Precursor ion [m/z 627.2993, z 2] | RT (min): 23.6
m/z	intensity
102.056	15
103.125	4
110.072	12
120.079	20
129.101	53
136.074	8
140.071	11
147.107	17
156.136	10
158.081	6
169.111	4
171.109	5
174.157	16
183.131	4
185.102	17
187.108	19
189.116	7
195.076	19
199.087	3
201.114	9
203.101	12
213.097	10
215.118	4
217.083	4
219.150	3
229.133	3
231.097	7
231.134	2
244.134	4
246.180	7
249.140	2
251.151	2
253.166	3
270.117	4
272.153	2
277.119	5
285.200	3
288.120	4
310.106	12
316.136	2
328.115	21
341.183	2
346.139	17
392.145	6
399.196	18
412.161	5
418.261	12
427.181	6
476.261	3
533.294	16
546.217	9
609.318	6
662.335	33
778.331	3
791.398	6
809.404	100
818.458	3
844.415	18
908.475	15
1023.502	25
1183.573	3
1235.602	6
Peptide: ETDVFEDATVK - 99%
Mass error: +1.4 ppm
Share of listed intensity explained: 53%
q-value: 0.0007
Neutral mass: 1252.584 Da
Order taken from the database: E1-T2, A8-T9, V10-K11
Ions assigned:
- 102.06: a_1+
- 120.08: imm(F)
- 129.10: y_1-H2O+
- 203.10: a_2+
- 217.08: int TD
- 231.10: b_2+
- 246.18: y_2+
- 277.12: int FE
- 288.12: int DAT
- 328.12: b_3-H2O+
- 392.15: int FED
- 418.26: y_4+
- 427.18: b_4-H2O+
- 533.29: y_5+
- 662.34: y_6+
- 791.40: y_7-H2O+
- 809.40: y_7+
- 908.48: y_8+
- 1023.50: y_9+

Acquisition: enzyme=trypsin.